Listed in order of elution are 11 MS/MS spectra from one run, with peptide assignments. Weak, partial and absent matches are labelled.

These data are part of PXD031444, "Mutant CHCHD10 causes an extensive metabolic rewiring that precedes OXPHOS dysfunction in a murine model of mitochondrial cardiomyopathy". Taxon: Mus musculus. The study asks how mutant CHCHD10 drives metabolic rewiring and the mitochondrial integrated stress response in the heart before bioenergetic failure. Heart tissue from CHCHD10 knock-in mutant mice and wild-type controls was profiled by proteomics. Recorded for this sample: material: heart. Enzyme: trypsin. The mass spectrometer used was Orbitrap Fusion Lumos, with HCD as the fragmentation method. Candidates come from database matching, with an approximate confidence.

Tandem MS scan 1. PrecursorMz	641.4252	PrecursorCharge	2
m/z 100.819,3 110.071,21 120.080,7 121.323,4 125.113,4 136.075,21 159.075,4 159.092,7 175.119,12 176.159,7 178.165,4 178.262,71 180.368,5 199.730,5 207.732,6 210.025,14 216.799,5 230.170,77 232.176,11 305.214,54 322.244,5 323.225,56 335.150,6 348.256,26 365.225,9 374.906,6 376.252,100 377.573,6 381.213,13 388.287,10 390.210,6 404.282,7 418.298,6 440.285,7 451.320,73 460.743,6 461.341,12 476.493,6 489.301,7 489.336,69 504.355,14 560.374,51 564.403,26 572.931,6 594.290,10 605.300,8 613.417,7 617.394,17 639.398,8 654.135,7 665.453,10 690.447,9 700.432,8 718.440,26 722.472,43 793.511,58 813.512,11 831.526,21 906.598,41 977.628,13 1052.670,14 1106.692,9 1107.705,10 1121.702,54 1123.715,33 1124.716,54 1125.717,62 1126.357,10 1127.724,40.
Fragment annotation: y1 451.320, y2 564.403, y3 665.453, y4 722.472, y5 793.511, y6 906.598, b1 376.252, b2 489.336, b3 560.374, b4 617.394, b5 718.440, b6 831.526, b5-H2O 700.432, b6-H2O 813.512, a1 348.256, a2 461.341, a5 690.447, internal-GT 159.075, intact tag 305.214
Top candidate: (+304.21)-AIAGTLK(+304.21) - firm
PTMs: a TMTpro tag on the N-terminus and a TMTpro tag on K7
Theoretical neutral mass: 1280.8313 Da
Error: +3.5 ppm
Share of listed intensity explained: 45%
Observed mass: 1280.836 Da

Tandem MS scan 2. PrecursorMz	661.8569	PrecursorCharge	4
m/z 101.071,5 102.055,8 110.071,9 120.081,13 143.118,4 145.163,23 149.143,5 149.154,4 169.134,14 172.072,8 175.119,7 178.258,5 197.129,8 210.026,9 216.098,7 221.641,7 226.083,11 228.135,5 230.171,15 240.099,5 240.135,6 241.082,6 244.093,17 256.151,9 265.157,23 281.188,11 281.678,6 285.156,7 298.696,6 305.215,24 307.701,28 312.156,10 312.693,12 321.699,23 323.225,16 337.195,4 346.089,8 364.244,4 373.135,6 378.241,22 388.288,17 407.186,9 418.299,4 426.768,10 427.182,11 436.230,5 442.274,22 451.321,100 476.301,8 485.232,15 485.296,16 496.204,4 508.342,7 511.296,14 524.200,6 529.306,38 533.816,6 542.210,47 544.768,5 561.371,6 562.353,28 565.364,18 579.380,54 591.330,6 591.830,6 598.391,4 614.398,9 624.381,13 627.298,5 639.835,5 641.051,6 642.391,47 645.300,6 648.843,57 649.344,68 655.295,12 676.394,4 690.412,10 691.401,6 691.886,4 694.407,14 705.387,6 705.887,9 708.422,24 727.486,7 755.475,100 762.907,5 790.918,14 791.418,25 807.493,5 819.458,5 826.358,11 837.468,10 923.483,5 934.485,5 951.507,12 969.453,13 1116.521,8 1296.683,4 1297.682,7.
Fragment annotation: y1 451.321, y2 579.380, y3 708.422, y4 837.468, y5 951.507, b1 442.274, b1^2+ 221.641, b2 529.306, b2^2+ 265.157, b3 642.391, b3^2+ 321.699, b4 755.475, b4^2+ 378.241, b5^2+ 426.768, b6^2+ 476.301, b7^2+ 533.816, b8^2+ 591.330, b9 1296.683, b9^2+ 648.843, b10^2+ 705.387, b12^2+ 790.918, y2-H2O 561.371, y2-NH3 562.353, y2-NH3^2+ 281.678, y3-H2O 690.412, y3-NH3 691.401, y4-H2O 819.458, y5-NH3 934.485, b2-H2O 511.296, b2-H2O^2+ 256.151, b3-H2O 624.381, b3-H2O^2+ 312.693, b9-H2O^2+ 639.835, a3 614.398, internal-PV-CO 169.134, internal-NG 172.072, internal-PV 197.129, internal-NE-CO 216.098, internal-NE-H2O 226.083, internal-IN 228.135, internal-NE 244.093, internal-ING 285.156, internal-PVD 312.156, internal-DDD 346.089, internal-NEE 373.135, internal-PVDD 427.182, internal-PVDDD 542.210, internal-PVDDDI 655.295, immonium Q 101.071, immonium E 102.055, immonium H 110.071, intact tag 305.215, b8^2+ iso1 591.830, b9^2+ iso1 649.344, b10^2+ iso1 705.887, b12^2+ iso1 791.418
Top candidate: (+304.21)-HSILPVDDDINGLNEEQK(+304.21) - firm
PTMs: a TMTpro tag on the N-terminus and a TMTpro tag on K18
Theoretical neutral mass: 2643.4001 Da
Error: -0.6 ppm
Share of listed intensity explained: 74%
Observed mass: 2643.398 Da

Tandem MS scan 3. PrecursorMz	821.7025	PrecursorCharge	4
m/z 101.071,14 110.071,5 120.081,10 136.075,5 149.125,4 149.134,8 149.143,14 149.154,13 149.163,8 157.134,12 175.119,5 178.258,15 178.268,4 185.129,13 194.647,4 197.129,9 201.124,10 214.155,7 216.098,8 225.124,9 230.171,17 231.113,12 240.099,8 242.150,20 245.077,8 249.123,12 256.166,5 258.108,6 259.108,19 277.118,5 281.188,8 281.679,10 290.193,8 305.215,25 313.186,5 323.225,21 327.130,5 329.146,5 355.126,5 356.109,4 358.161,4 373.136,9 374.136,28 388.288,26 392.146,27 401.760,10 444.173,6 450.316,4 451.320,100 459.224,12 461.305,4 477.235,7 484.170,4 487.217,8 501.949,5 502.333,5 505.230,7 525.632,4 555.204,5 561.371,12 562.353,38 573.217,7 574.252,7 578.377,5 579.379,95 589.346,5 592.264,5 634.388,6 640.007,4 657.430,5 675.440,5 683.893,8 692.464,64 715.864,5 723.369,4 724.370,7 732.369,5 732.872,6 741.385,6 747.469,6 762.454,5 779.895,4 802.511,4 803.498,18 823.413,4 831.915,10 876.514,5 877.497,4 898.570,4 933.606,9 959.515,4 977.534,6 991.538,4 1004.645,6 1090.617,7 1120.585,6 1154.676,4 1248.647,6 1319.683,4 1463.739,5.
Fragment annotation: y1 451.320, y2 579.379, y2^2+ 290.193, y3 692.464, y5 933.606, y6 1004.645, b2 277.118, b3 392.146, b4 505.230, b5 592.264, b10^2+ 741.385, y2-H2O 561.371, y2-NH3 562.353, y2-NH3^2+ 281.679, y3-NH3 675.440, y4-H2O 802.511, y4-NH3 803.498, b2-H2O 259.108, b3-H2O 374.136, b4-H2O 487.217, b5-H2O 574.252, b10-H2O 1463.739, b10-NH3^2+ 732.872, a2 249.123, a4 477.235, internal-AL-CO 157.134, internal-AL 185.129, internal-IS 201.124, internal-LQ-CO 214.155, internal-SQ 216.098, internal-EQ-H2O 240.099, internal-LQ 242.150, internal-ED 245.077, internal-ALA 256.166, internal-EQ 258.108, internal-QAL 313.186, internal-EQA 329.146, internal-DEQ-H2O 355.126, internal-IED 358.161, internal-DEQ 373.136, internal-DEQA 444.173, internal-NSK(+304.21) 634.388, internal-NSK(+304.21)I 747.469, immonium Q 101.071, immonium F 120.081, intact tag 305.215
Top candidate: EFDISQQNSK(+304.21)IEDEQALALQLQK(+304.21) - good
PTMs: a TMTpro tag on K10 and a TMTpro tag on K23
Theoretical neutral mass: 3282.7593 Da
Error: +6.6 ppm
Share of listed intensity explained: 65%
Observed mass: 3282.781 Da

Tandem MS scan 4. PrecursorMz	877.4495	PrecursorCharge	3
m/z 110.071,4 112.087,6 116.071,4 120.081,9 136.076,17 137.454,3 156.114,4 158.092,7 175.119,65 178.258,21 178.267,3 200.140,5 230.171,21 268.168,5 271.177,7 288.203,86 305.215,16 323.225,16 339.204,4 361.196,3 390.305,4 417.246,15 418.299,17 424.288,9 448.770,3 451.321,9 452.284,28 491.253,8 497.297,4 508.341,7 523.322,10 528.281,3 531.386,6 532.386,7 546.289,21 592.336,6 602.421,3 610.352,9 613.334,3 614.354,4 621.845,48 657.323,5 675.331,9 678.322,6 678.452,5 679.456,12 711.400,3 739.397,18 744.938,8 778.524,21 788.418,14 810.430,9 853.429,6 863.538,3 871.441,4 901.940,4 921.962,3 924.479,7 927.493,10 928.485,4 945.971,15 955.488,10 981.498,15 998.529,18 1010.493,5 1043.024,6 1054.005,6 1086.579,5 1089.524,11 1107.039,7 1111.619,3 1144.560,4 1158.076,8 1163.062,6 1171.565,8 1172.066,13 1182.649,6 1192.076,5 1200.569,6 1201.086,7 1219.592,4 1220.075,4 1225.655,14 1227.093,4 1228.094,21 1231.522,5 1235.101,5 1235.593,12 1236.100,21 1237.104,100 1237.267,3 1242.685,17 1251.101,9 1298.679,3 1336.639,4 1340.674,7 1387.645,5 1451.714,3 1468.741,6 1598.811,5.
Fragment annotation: y1 175.119, y2 288.203, y3 417.246, y4 546.289, y5 675.331, y6 788.418, y10 1242.685, y10^2+ 621.845, y14^2+ 853.429, y16^2+ 945.971, y17^2+ 1010.493, y18^2+ 1054.005, y19^2+ 1089.524, b1 452.284, b2 523.322, b3 610.352, b4 739.397, b5 810.430, b6 924.479, b7 981.498, b8 1144.560, b10 1387.645, b17^2+ 1107.039, b18^2+ 1171.565, y1-NH3 158.092, y2-NH3 271.177, y4-H2O 528.281, y5-H2O 657.323, y7-NH3 927.493, y8-NH3 998.529, y9-NH3 1111.619, y10-NH3 1225.655, y10-NH3^2+ 613.334, y11-NH3 1340.674, y12-NH3 1468.741, y15-NH3^2+ 901.940, b3-H2O 592.336, b18-NH3^2+ 1163.062, b19-NH3^2+ 1219.592, a1 424.288, a4 711.400, p-NH3^3+ 871.441, immonium R-NH3 112.087, immonium F 120.081, immonium Y 136.076, intact tag 305.215, b18^2+ iso1 1172.066
Top candidate: (+304.21)-FASEANGYQDNIARLEEEIR picked at isotope +1 - firm
PTMs: a TMTpro tag on the N-terminus
Theoretical neutral mass: 2628.3104 Da
Share of listed intensity explained: 56%
Observed mass: 2629.327 Da (M+1 peak)

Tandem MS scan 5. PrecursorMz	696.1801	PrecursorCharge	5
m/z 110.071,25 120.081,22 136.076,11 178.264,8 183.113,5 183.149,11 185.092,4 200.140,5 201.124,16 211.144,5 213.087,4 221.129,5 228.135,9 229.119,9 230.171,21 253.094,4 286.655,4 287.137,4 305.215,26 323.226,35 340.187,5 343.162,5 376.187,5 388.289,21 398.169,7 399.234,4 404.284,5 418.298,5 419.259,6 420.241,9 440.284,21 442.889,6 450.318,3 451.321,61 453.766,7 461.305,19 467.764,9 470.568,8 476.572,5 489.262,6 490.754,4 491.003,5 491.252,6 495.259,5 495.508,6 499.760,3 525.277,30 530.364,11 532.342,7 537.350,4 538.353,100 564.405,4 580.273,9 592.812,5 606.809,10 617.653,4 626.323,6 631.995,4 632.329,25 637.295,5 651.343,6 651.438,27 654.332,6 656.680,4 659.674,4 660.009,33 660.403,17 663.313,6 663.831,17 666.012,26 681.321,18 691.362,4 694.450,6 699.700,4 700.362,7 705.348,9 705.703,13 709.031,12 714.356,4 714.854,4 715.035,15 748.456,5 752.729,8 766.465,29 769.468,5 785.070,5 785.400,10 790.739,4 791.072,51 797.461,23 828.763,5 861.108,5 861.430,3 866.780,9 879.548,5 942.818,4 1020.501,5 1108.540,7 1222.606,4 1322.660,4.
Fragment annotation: b1 419.259, b2 532.342, b3 660.403, b4 797.461, b4^2+ 399.234, b5^2+ 467.764, b6^2+ 525.277, b7^2+ 606.809, b8^2+ 663.831, b8^3+ 442.889, b9^2+ 714.356, b9^3+ 476.572, b9-H2O^2+ 705.348, a4 769.468, immonium H 110.071, immonium F 120.081, immonium Y 136.076, intact tag 305.215, b9^2+ iso1 714.854
Top candidate: (+304.21)-NLQHHDYNTYTFLDLNLDLSK(+304.21)FR picked at isotope +1 - speculative
Observed mass: 3475.864 Da (M+1 peak)

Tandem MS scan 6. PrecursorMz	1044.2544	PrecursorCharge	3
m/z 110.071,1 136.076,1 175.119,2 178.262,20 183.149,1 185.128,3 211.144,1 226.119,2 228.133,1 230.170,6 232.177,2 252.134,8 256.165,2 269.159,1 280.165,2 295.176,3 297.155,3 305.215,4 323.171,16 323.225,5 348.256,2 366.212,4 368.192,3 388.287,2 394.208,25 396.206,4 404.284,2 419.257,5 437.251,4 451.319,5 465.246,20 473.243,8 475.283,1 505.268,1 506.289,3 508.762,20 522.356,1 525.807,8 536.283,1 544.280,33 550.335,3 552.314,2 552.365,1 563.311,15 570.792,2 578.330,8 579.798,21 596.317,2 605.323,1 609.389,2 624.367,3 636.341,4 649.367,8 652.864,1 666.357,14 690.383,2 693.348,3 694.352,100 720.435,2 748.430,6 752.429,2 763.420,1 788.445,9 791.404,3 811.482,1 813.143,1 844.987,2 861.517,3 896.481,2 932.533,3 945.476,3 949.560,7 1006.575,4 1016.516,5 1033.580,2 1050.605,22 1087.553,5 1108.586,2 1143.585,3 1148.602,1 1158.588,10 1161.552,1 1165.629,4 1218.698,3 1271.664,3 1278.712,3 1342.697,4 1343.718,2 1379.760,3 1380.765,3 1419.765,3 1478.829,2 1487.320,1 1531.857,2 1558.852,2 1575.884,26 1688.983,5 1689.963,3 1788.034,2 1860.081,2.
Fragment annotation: y1 451.319, y5 949.560, y5^2+ 475.283, y6 1050.605, y6^2+ 525.807, y7 1165.629, y8 1278.712, y9 1379.760, y9^2+ 690.383, y10 1478.829, y11 1575.884, y11^2+ 788.445, y12 1688.983, y12^2+ 844.987, y13 1788.034, y21^2+ 1218.698, b1 419.257, b2 506.289, b3 563.311, b4 694.352, b5 791.404, b7 945.476, b8 1016.516, b9 1087.553, b10 1158.588, b11 1271.664, b12 1342.697, y5-NH3 932.533, y6-NH3 1033.580, y7-NH3 1148.602, y11-NH3 1558.852, a4 666.357, internal-LP-CO 183.149, internal-AI 185.128, internal-LP 211.144, internal-PGA 226.119, internal-PPG 252.134, internal-AAI 256.165, internal-PGAA 297.155, internal-PPGA 323.171, internal-PGAAA 368.192, internal-PPGAA 394.208, internal-PPGAAA 465.246, intact tag 305.215, y9 iso1 1380.765
Top candidate: (+304.21)-NSGMPPGAAAIAVLPVTLDTPMNRK(+304.21) picked at isotope +1 - firm
PTMs: a TMTpro tag on the N-terminus and a TMTpro tag on K25
Theoretical neutral mass: 3128.7335 Da
Share of listed intensity explained: 62%
Observed mass: 3129.741 Da (M+1 peak)

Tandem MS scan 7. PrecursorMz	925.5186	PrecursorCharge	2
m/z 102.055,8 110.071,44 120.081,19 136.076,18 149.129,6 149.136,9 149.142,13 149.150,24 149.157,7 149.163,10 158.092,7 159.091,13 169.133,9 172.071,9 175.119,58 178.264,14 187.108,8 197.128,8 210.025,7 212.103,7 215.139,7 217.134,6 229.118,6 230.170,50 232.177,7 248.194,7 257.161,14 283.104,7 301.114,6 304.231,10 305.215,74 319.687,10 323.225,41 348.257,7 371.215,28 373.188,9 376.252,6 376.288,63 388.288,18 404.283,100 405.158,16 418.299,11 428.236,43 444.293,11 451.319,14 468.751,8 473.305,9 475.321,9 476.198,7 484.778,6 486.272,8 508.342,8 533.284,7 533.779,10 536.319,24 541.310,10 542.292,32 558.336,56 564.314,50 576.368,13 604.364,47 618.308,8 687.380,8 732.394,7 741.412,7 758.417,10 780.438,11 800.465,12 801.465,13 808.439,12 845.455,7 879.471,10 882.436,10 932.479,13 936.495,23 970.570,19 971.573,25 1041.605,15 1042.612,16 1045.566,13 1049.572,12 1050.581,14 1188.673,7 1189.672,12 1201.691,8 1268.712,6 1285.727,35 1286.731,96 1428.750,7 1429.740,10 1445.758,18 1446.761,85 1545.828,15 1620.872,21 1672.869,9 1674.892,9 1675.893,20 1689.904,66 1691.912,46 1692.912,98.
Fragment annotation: y1 175.119, y4 444.293, y5 558.336, y6 687.380, y7 800.465, y9 970.570, y10 1041.605, y11 1188.673, y12 1285.727, y13 1445.758, b1 404.283, b2 564.314, b4 808.439, b5 879.471, b6 936.495, b7 1049.572, y1-NH3 158.092, y2-NH3 257.161, y5-NH3 541.310, y12-NH3 1268.712, a1 376.288, a2 536.319, a4 780.438, internal-ENG-H2O 283.104, internal-ENG 301.114, internal-PFAG 373.188, internal-C(+57.02)PF 405.158, internal-C(+57.02)PFA 476.198, internal-PFAGI 486.272, immonium E 102.055, immonium F 120.081, intact tag 305.215, y7 iso1 801.465, y9 iso1 971.573, y10 iso1 1042.612, b7 iso1 1050.581, y11 iso1 1189.672, y12 iso1 1286.731, y13 iso1 1446.761
Top candidate: (+304.21)-VC(+57.02)PFAGILENGIVR picked at isotope +1 - firm
PTMs: a TMTpro tag on the N-terminus and carbamidomethylation on C2
Theoretical neutral mass: 1848.0252 Da
Share of listed intensity explained: 50%
Observed mass: 1849.023 Da (M+1 peak)

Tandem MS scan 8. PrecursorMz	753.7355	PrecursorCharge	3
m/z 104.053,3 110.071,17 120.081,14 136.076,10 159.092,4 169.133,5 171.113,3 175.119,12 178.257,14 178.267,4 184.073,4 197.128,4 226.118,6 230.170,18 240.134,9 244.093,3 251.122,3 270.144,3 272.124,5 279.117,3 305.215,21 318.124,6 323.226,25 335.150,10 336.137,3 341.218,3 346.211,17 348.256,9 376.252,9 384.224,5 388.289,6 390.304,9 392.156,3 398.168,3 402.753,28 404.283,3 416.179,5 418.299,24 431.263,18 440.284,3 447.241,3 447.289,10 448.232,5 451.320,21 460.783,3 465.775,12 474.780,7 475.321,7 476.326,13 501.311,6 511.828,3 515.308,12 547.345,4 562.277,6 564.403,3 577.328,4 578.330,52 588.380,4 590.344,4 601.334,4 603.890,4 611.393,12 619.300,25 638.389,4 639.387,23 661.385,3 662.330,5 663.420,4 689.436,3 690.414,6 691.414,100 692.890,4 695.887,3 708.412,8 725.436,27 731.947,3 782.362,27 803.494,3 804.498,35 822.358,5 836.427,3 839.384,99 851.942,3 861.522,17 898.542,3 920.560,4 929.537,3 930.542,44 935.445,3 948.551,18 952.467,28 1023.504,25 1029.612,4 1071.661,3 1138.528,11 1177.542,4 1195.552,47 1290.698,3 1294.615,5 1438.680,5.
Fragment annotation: y1 175.119, y2 335.150, y3 448.232, y4 562.277, y5 619.300, y6 782.362, y7 839.384, y8 952.467, y9 1023.504, y10 1138.528, y11 1195.552, y12 1294.615, y14 1438.680, b1 376.252, b2 447.289, y2-NH3 318.124, y7-NH3 822.358, y8-NH3 935.445, y11-H2O 1177.542, a1 348.256, internal-GDA 244.093, internal-VGD 272.124, internal-GYGN 392.156, immonium M 104.053, immonium Y 136.076, intact tag 305.215
Top candidate: (+304.21)-AAM(+15.99)LLGSVGDALGYGNIC(+57.02)R picked at isotope +1 - good
PTMs: a TMTpro tag on the N-terminus, oxidation on M3 and carbamidomethylation on C18
Theoretical neutral mass: 2257.1520 Da
Share of listed intensity explained: 34%
Observed mass: 2258.185 Da (M+1 peak)

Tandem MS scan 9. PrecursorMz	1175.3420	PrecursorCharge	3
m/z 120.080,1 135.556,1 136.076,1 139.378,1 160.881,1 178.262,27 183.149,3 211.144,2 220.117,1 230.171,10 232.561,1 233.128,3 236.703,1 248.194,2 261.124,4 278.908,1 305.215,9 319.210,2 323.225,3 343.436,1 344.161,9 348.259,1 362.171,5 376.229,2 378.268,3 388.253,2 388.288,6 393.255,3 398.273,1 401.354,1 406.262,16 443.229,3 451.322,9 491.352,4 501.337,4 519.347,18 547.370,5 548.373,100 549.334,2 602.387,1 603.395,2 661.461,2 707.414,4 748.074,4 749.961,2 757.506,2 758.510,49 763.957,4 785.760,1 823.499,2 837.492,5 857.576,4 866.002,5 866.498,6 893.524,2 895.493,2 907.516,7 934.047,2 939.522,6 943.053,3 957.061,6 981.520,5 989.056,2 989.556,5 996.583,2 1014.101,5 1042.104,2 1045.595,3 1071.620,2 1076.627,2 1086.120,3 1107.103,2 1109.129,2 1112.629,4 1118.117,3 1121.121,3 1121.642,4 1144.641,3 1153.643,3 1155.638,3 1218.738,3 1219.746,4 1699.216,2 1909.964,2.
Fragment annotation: y1 451.322, y2 548.373, y3 661.461, y4 758.510, y5 857.576, y8 1218.738, y13^2+ 823.499, b1 406.262, b2 519.347, b5 866.498, b6 981.520, b7^2+ 707.414, b8^2+ 763.957, b9^2+ 837.492, b10^2+ 866.002, b11^2+ 939.522, b12^2+ 989.056, b13^2+ 1045.595, b2-H2O 501.337, b16-NH3^2+ 1144.641, a1 378.268, a2 491.352, internal-IP-CO 183.149, internal-IP 211.144, internal-PY-CO 233.128, internal-PY 261.124, internal-PYT-H2O 344.161, internal-PYT 362.171, immonium F 120.080, immonium Y 136.076, intact tag 305.215, b12^2+ iso1 989.556, y8 iso1 1219.746
Top candidate: (+304.21)-TIPYSDK(+304.21)LFGM(+15.99)VLGSAPYTVPLPK(+304.21) picked at isotope +1 - firm
PTMs: a TMTpro tag on the N-terminus, a TMTpro tag on K7, oxidation on M11 and a TMTpro tag on K24
Theoretical neutral mass: 3522.0029 Da
Share of listed intensity explained: 66%
Observed mass: 3523.004 Da (M+1 peak)

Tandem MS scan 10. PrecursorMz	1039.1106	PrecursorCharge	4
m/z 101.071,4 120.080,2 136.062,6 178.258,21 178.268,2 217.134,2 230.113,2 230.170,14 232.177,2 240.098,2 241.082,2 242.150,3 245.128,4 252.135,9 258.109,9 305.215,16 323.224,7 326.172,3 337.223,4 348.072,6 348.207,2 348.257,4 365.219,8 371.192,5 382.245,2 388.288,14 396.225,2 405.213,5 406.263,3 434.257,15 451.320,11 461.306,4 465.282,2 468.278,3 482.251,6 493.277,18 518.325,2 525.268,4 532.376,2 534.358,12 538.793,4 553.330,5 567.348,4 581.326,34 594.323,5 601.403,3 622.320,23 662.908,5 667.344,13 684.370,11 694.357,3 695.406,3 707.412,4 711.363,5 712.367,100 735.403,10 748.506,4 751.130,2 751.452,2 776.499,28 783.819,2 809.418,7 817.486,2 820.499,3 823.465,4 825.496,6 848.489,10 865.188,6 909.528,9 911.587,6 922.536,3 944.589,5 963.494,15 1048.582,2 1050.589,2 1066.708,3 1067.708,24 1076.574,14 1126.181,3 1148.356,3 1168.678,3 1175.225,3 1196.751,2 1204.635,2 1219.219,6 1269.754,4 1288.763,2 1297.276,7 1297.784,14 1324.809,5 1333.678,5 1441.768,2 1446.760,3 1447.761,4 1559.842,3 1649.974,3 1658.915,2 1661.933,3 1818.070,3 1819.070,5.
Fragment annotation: y1 451.320, y4 1067.708, y4^2+ 534.358, y5 1196.751, y6 1324.809, y6^2+ 662.908, y9 1649.974, y9^2+ 825.496, y11 1818.070, y11^2+ 909.528, y13^2+ 1175.225, y13^3+ 783.819, y15^2+ 1297.276, y15^3+ 865.188, b1 434.257, b2 581.326, b3 712.367, b4 809.418, b6 963.494, b7 1076.574, b8 1204.635, b9 1333.678, b10 1446.760, b11 1559.842, y15-NH3^2+ 1288.763, b3-H2O 694.357, a1 406.263, a2 553.330, a3 684.370, a7 1048.582, internal-PF-CO 217.134, internal-QE-CO 230.113, internal-QE-H2O 240.098, internal-LQ 242.150, internal-PF 245.128, internal-PPG 252.135, internal-QE 258.109, internal-PID 326.172, internal-PPGL 365.219, internal-LQE 371.192, internal-PGLQ 396.225, internal-PPGLQ 493.277, internal-PGLQE 525.268, internal-VK(+304.21) 532.376, internal-K(+304.21)PA 601.403, internal-PPGLQE 622.320, internal-PFVK(+304.21) 776.499, internal-PFVK(+304.21)PA 944.589, immonium Q 101.071, immonium F 120.080, intact tag 305.215, y15^2+ iso1 1297.784, b10 iso1 1447.761, y11 iso1 1819.070
Top candidate: (+304.21)-EFMPPGLQELIPFVK(+304.21)PAPIDQEPSK(+304.21)K(+304.21) picked at isotope +1 - firm
PTMs: a TMTpro tag on the N-terminus, a TMTpro tag on K15, a TMTpro tag on K25 and a TMTpro tag on K26
Theoretical neutral mass: 4151.3851 Da
Share of listed intensity explained: 69%
Observed mass: 4152.413 Da (M+1 peak)

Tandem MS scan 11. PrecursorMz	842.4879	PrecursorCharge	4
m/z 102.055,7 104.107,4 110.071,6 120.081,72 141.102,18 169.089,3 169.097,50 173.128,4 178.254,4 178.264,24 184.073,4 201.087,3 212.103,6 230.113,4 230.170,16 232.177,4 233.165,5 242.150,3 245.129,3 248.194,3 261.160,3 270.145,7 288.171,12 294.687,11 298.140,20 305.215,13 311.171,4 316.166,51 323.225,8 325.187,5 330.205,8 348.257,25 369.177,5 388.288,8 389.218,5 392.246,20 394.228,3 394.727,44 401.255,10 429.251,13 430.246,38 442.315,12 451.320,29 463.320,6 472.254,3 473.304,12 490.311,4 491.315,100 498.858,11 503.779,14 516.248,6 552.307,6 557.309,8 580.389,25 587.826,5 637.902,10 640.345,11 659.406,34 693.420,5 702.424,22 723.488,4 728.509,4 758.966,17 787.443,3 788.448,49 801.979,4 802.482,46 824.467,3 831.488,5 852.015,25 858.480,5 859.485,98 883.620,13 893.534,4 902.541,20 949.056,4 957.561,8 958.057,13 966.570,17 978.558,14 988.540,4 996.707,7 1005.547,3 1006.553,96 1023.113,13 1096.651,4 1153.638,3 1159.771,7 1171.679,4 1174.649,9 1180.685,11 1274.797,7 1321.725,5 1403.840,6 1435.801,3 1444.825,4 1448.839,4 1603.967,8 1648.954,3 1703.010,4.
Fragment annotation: y1 451.320, y2 883.620, y2^2+ 442.315, y3 996.707, y3^2+ 498.858, y4 1159.771, y4^2+ 580.389, y5 1274.797, y5^2+ 637.902, y6 1403.840, y6^2+ 702.424, y7^2+ 758.966, y8 1603.967, y8^2+ 802.482, y9 1703.010, y9^2+ 852.015, y10^2+ 902.541, y11^2+ 966.570, y12^2+ 1023.113, y13^2+ 1096.651, y15^2+ 1180.685, b1 392.246, b2 491.315, b4 659.406, b5 788.448, b6 859.485, b7 1006.553, b9 1174.649, y6-H2O^2+ 693.420, y10-H2O^2+ 893.534, y11-H2O^2+ 957.561, y11-NH3^2+ 958.057, y15-H2O^2+ 1171.679, b2-H2O 473.304, b7-H2O 988.540, a2 463.320, a6 831.488, a7 978.558, internal-PA-CO 141.102, internal-PA 169.097, internal-AE 201.087, internal-QT-H2O 212.103, internal-QT 230.113, internal-FL-CO 233.165, internal-LQ 242.150, internal-FP 245.129, internal-FL 261.160, internal-PAE 298.140, internal-AFP 316.166, internal-PAEA 369.177, internal-FLQ 389.218, internal-PAFL 429.251, internal-PAEAF 516.248, internal-PAFLQ 557.309, immonium E 102.055, immonium F 120.081, intact tag 305.215
Top candidate: (+304.21)-SVPAEAFPAFLQTVSLEDYLK(+304.21)K(+304.21) picked at isotope +1 - firm
PTMs: a TMTpro tag on the N-terminus, a TMTpro tag on K21 and a TMTpro tag on K22
Theoretical neutral mass: 3364.9104 Da
Share of listed intensity explained: 76%
Observed mass: 3365.922 Da (M+1 peak)